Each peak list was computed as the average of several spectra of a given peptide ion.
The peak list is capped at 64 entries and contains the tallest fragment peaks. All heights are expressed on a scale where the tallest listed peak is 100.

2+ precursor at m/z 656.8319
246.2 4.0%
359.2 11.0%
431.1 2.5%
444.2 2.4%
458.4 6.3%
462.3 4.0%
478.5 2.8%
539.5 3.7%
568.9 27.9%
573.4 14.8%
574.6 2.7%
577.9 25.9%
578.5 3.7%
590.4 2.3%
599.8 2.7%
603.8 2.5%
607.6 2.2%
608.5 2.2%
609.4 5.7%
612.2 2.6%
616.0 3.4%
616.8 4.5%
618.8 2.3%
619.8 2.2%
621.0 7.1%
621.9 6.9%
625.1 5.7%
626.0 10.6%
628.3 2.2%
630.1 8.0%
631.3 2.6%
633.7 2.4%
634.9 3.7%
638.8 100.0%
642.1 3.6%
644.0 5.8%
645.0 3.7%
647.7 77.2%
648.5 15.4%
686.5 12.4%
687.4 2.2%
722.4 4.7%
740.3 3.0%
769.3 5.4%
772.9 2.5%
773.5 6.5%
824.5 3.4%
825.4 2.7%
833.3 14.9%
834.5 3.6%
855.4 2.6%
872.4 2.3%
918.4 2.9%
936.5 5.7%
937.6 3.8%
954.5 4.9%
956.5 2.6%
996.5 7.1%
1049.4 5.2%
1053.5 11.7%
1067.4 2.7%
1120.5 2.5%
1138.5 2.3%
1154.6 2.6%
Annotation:
m/z 246.2: y2 +AR
m/z 359.2: y3 +L
m/z 458.4: y4 +V
m/z 573.4: y5 +D
m/z 686.5: y6 +I
m/z 833.3: y7 +M(+15.99)
m/z 996.5: y8 +Y
m/z 1053.5: y9 +G
m/z 1154.6: y10 +T
m/z 577.9: y10++
m/z 740.3: b7
m/z 855.4: b8 +D
m/z 954.5: b9 +V
m/z 1067.4: b10 +L
m/z 1138.5: b11 +A
m/z 568.9: y10-H2O++
m/z 462.3: b5-H2O
m/z 609.4: b6-H2O
m/z 722.4: b7-H2O
m/z 936.5: b9-H2O
m/z 1120.5: b11-H2O
m/z 647.7: p-H2O++
m/z 574.6: y5 iso1
m/z 687.4: y6 iso1
m/z 937.6: b9-H2O iso1
Top candidate: GTTGYM(+15.99)IDVLAR
Certainty: high, 99%
PTMs: oxidation on M6
Formula: C56H93N15O19S
Calculated monoisotopic mass: 1311.6493 Da
Matched intensity: 51%
Protein match: Uncharacterized peptidase C22G7.01c (SPAC22G7.01c, Q09795)
Species: Schizosaccharomyces pombe
Residues whose order the peaks leave open: G1-T2

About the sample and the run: The analysed material came from Schizosaccharomyces pombe. Fragmentation technique: CID. Expect fragment mass errors of up to 0.5 m/z.